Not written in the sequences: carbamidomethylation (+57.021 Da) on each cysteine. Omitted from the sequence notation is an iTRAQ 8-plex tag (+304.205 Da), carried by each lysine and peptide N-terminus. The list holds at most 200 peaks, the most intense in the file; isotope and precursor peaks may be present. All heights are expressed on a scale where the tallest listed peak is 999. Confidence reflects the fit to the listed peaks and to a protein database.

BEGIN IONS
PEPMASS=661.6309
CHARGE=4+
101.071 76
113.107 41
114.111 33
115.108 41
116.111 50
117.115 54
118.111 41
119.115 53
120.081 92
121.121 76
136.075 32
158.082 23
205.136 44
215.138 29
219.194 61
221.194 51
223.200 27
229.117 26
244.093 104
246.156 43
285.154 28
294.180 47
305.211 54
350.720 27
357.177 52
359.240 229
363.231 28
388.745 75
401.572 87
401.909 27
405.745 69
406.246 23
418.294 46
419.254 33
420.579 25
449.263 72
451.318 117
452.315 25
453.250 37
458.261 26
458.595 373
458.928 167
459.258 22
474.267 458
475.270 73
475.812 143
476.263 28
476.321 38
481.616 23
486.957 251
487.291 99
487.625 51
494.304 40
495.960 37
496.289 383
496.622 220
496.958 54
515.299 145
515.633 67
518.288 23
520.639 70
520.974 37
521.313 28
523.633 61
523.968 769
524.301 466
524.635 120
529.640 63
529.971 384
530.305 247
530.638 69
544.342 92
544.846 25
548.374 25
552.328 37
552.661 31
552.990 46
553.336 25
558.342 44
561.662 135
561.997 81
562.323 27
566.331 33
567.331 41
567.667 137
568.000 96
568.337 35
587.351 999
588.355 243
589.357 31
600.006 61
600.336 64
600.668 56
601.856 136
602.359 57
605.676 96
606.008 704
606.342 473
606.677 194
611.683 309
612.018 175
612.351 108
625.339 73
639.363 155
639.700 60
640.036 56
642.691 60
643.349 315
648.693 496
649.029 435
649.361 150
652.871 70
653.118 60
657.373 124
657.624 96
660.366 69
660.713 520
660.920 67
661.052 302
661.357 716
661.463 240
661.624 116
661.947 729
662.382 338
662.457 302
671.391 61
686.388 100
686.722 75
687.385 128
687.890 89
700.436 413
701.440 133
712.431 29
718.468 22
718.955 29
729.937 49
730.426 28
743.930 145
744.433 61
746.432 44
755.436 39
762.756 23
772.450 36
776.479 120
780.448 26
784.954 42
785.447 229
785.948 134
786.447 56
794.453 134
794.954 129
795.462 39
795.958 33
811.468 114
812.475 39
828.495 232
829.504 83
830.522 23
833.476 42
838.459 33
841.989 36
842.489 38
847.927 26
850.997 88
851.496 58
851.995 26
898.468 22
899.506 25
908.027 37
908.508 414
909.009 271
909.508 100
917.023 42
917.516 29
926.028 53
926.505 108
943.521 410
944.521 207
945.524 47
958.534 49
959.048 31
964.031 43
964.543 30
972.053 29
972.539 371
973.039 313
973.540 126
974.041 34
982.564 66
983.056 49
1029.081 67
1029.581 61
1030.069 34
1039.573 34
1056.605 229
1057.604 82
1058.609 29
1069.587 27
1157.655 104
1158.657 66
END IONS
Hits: {"NVKHDGNLTLDQIIDIAR": "99%"}
Modifications: only the fixed ones | Matched intensity: 58% | Bonds covered: 15 of 17 | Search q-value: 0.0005 | Protein: 60S ribosomal protein L12 (PTTT1_LOCUS18237, A0A8J9TB18) | Residues: 96-113 | Observed mass: 2642.494 Da | Residues the ladder does not order: V2-K3, A17-R18
What each peak is: Imm-Q (101.071); tag reporter (113.107); tag reporter (114.111); tag reporter (115.108); tag reporter (116.111); tag reporter (117.115); tag reporter (118.111); tag reporter (119.115); tag reporter (121.121); int. LT (215.138); int. LD (229.117); int. DQ (244.093); y2 (246.156); int. GNL (285.154); y5++ (294.180); whole tag (305.211); y6++ (350.720); int. LDQ (357.177); y3 (359.240); b4+++ (363.231); b5+++ (401.572); b5+++ isotope (401.909); y7-H2O++ (405.745); y7-H2O++ isotope (406.246); b1 (419.254); b6+++ (420.579); b7+++ (458.595); b7+++ isotope (458.928); b7+++ 2nd isotope (459.258); y4 (474.267); y4 isotope (475.270); b3++ (475.812); b8+++ (496.289); b8+++ isotope (496.622); b8+++ 2nd isotope (496.958); b9+++ (529.971); b9+++ isotope (530.305); b9+++ 2nd isotope (530.638); b4++ (544.342); b4++ isotope (544.846); b10+++ (567.667); b10+++ isotope (568.000); b10+++ 2nd isotope (568.337); y5 (587.351); y5 isotope (588.355); y5 2nd isotope (589.357); b5++ (601.856); b5++ isotope (602.359); b11+++ (606.008); b11+++ isotope (606.342); b11+++ 2nd isotope (606.677); b12+++ (648.693); b12+++ isotope (649.029); b12+++ 2nd isotope (649.361); parent-NH3++++ (657.373); parent-NH3++++ isotope (657.624); b13+++ (686.388); b13+++ isotope (686.722); b7++ (687.385); b7++ isotope (687.890); y6 (700.436); y6 isotope (701.440); b8++ (743.930); b8++ isotope (744.433); b9-H2O++ (785.447); b9-H2O++ isotope (785.948); b9-H2O++ 2nd isotope (786.447); b9++ (794.453); b9++ isotope (794.954); b9++ 2nd isotope (795.462); b9++ 3rd isotope (795.958); y7-NH3 (811.468); y7-NH3 isotope (812.475); y7 (828.495); y7 isotope (829.504); b10-H2O++ (841.989); b10-H2O++ isotope (842.489); b10++ (850.997); b10++ isotope (851.496); b10++ 2nd isotope (851.995); b11-H2O++ (899.506); b11++ (908.508); b11++ isotope (909.009); b11++ 2nd isotope (909.508); y8 (943.521); y8 isotope (944.521); y8 2nd isotope (945.524); b12-NH3++ (964.031); b12++ (972.539); b12++ isotope (973.039); b12++ 2nd isotope (973.540); b12++ 3rd isotope (974.041); b13++ (1029.081); b13++ isotope (1029.581); y9-NH3 (1039.573); y9 (1056.605); y9 isotope (1057.604); y9 2nd isotope (1058.609); y10 (1157.655); y10 isotope (1158.657)

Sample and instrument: Species sampled: Phaeodactylum tricornutum. Recorded for this sample: material: cells. Proteins were subjected to digestion with trypsin. The peptides were measured on LTQ Orbitrap Velos.